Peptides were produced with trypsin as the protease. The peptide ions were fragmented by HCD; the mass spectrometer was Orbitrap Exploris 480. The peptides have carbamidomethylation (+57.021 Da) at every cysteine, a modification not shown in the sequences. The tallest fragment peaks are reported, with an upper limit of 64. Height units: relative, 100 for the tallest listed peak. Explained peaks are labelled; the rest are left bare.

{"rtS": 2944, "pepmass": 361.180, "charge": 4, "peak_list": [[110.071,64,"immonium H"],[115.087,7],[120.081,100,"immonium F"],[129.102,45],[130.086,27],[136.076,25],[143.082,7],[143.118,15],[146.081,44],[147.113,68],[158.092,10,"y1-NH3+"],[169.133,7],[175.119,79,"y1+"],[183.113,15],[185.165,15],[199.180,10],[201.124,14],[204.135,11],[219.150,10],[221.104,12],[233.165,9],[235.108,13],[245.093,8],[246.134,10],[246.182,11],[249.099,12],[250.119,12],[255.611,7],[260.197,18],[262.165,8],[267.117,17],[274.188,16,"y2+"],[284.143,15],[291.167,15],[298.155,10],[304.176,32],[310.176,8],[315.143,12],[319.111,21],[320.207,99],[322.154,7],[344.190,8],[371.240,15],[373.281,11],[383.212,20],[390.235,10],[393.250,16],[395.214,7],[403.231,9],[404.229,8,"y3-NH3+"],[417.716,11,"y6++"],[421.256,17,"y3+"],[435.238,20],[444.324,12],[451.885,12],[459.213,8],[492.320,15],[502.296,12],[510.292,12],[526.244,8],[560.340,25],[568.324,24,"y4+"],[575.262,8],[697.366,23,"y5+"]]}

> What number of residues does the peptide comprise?
The peptide is 12 residues long.

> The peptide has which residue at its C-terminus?
R (arginine).

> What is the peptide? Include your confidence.
1. AQHDGVHEFFVR [0.99]

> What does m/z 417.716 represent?
The signal at m/z 417.716 corresponds to y6++, namely the last 6 residues (HEFFVR), charge 2+.

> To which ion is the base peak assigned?
m/z 120.081 represents immonium F, namely the immonium ion of phenylalanine.

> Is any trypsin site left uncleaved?
Missed sites: 0.